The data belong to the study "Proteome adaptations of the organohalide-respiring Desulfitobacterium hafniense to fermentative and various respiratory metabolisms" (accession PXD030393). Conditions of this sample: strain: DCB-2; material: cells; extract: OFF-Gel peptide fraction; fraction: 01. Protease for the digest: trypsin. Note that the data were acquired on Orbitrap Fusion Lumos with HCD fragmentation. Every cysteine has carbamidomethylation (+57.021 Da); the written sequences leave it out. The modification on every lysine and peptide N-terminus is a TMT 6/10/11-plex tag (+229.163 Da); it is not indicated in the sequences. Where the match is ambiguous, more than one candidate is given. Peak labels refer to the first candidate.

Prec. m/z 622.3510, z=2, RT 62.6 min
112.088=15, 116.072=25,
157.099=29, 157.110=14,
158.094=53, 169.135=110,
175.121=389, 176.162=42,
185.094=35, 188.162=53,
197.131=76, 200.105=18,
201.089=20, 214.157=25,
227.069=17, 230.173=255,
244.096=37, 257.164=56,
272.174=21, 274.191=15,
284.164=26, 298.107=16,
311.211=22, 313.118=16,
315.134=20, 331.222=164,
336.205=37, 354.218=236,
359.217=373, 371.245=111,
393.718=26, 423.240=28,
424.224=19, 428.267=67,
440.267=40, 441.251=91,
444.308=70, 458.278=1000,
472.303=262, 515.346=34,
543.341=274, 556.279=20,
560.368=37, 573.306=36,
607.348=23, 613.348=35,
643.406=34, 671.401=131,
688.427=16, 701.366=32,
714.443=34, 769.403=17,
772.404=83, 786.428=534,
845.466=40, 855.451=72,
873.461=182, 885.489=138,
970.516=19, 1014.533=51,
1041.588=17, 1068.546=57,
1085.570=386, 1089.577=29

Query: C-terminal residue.
R = arginine.

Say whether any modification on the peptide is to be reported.
None.

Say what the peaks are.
[(175.121, "y1"), (274.191, "y2"), (371.245, "y3"), (458.278, "y4"), (573.306, "y5"), (701.366, "y6"), (772.404, "y7"), (885.489, "y8"), (359.217, "b1"), (472.303, "b2"), (543.341, "b3"), (671.401, "b4"), (786.428, "b5"), (873.461, "b6"), (970.516, "b7"), (157.110, "y1-H2O"), (158.094, "y1-NH3"), (257.164, "y2-NH3"), (354.218, "y3-NH3"), (440.267, "y4-H2O"), (441.251, "y4-NH3"), (556.279, "y5-NH3"), (769.403, "b5-NH3"), (855.451, "b6-H2O"), (331.222, "a1"), (444.308, "a2"), (515.346, "a3"), (643.406, "a4"), (845.466, "a6"), (613.348, "prec-H2O^2"), (157.099, "internal-SP-CO"), (169.135, "internal-PV-CO"), (185.094, "internal-SP"), (197.131, "internal-PV"), (200.105, "internal-AQ"), (244.096, "internal-QD"), (284.164, "internal-SPV"), (315.134, "internal-AQD"), (112.088, "imm. R-NH3"), (230.173, "cleaved tag")]

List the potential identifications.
{"ELAQDSPVR": "firm"}

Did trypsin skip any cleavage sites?
Count: 0.

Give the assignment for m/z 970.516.
The ion b7 accounts for m/z 970.516: the first 7 residues (ELAQDSP), charge 1+.

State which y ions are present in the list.
y1, y2, y3, y4, y5, y6, y7 and y8.

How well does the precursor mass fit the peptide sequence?
m/z (calc) = 622.3458; error = +8.3 ppm.